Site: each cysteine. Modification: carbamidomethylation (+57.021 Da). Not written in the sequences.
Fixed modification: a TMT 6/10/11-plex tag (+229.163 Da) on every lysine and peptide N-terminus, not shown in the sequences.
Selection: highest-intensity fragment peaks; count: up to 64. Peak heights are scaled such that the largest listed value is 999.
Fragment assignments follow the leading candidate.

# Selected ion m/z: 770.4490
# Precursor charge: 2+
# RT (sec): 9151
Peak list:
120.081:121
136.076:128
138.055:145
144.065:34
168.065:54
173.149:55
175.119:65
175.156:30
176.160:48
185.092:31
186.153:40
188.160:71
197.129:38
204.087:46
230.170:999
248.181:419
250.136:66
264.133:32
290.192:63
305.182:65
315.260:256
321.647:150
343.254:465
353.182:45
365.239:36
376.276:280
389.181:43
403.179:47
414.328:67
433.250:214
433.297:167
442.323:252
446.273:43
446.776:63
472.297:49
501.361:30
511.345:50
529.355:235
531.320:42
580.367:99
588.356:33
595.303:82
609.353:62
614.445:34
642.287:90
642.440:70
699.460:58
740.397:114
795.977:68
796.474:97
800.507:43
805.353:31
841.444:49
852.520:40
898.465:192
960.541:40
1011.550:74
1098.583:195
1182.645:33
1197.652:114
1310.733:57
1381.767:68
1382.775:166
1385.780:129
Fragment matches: 376.276 [y1+], 433.297 [y2+], 580.367 [y3+], 740.397 [y4+], 841.444 [y5+], 898.465 [y6+], 1011.550 [y7+], 1098.583 [y8+], 1197.652 [y9+], 343.254 [b1+], 442.323 [b2+], 529.355 [b3+], 642.440 [b4+], 699.460 [b5+], 800.507 [b6+], 960.541 [b7+], 511.345 [b3-H2O+], 315.260 [a1+], 414.328 [a2+], 501.361 [a3+], 614.445 [a4+], 120.081 [imm. F], 230.170 [whole tag]
Call: LVSLGTCFGK
Estimated confidence: confident
Mods: only the fixed ones | Chemical formula: C64[13C]8H120N14[15N]2O18S | Calculated monoisotopic mass: 1538.8896 Da | Precursor error: -4.0 ppm | Share of listed intensity explained: 56% | Protein match: 60S ribosome subunit biogenesis protein NIP7 homolog (NIP7, Q9Y221) | Location: 63-72 | Organism: Homo sapiens

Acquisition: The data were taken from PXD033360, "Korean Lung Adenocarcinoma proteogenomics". The sample was obtained from Homo sapiens. The protein sample was treated with trypsin for digestion. For these measurements the instrument was Q Exactive and fragmentation was done by HCD.